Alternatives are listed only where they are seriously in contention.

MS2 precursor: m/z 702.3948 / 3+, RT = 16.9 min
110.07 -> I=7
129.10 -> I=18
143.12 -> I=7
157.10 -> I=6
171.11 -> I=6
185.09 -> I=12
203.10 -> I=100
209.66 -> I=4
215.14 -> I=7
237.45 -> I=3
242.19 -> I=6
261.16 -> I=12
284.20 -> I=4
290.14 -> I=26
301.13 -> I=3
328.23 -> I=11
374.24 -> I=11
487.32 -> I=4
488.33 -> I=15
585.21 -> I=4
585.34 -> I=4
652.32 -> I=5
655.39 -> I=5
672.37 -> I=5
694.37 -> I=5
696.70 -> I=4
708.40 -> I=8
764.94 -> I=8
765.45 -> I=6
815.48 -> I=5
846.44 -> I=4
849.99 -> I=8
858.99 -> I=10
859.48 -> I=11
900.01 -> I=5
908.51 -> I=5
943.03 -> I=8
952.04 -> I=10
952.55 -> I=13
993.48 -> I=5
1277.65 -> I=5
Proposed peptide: AVIKENKNGKGIYLTSVSPS (confidence 90%)
Formula: C93H157N25O30
Calculated monoisotopic mass: 2104.1528 Da
Intensity explained: 64%
Cleavages seen: 9 of 19
Protein: Extracellular ligand-binding receptor (DEACI_0435, A0A8S0XAH4)
Location: 371-390
Protein's organism: Acididesulfobacillus acetoxydans
Neutral mass: 2104.163 Da
Stretches of unproven order: A1-V2, K4-N6, K7-Y13, P19-S20
Peak assignments:
a2: 143.12
b2: 171.11
y2-18: 185.09
y2: 203.10
internal-LT: 215.14
internal-IK: 242.19
b3: 284.20
y3: 290.14
b6: 655.39
y7-18: 672.37
b13^2+: 708.40
b14^2+: 764.94
b7-18: 765.45
b15^2+: 815.48
b16-18^2+: 849.99
b16^2+: 858.99
b17-17^2+: 900.01
b18-18^2+: 943.03
b18^2+: 952.04
b18^2+ isotope: 952.55

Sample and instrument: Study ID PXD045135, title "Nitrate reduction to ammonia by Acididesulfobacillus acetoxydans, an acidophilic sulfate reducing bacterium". Sampled organism(s): Acididesulfobacillus acetoxydans. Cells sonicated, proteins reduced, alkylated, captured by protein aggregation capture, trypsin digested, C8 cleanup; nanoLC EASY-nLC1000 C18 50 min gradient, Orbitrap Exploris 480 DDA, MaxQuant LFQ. Enzyme: trypsin. Data were collected with HCD fragmentation on Orbitrap Exploris 480.